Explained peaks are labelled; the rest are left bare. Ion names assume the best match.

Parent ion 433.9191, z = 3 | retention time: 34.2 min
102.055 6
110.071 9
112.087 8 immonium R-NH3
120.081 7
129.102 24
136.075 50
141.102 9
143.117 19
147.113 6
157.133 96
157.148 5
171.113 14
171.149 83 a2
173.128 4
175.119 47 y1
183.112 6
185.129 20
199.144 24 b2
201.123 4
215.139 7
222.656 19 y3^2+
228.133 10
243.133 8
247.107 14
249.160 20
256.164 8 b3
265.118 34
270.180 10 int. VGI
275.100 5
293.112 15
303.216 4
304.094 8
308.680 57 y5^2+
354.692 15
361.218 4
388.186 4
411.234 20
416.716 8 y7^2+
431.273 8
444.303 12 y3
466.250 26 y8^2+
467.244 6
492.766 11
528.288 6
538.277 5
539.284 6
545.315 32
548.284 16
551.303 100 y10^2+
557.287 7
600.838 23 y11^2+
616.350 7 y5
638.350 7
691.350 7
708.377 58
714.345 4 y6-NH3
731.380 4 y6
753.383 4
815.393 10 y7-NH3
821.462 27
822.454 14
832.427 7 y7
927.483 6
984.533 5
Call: VVGIVTDGDIRR
Match probability: 0.99
PTMs: none | Molecular formula: C55H98N18O18 | Calculated monoisotopic mass: 1298.7306 Da | Mass error: +3.7 ppm | Matched intensity: 41% | Cleavages seen: 9 of 11 | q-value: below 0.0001

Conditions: Taxon: Maribacter sp. MAR_2009_72. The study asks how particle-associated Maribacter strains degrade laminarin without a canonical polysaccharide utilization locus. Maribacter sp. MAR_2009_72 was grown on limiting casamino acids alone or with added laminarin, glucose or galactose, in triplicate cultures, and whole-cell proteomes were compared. Sample conditions: strain: MAR_2009_72 (DSM 29384); material: cells; medium: HaHa_100V with 0.3 g/L casamino acids; treatment: galactose; dose: 2 g/L; time: harvest at OD600 0.25. The proteins had been digested by trypsin. For these measurements the instrument was Q Exactive HF and fragmentation was done by HCD.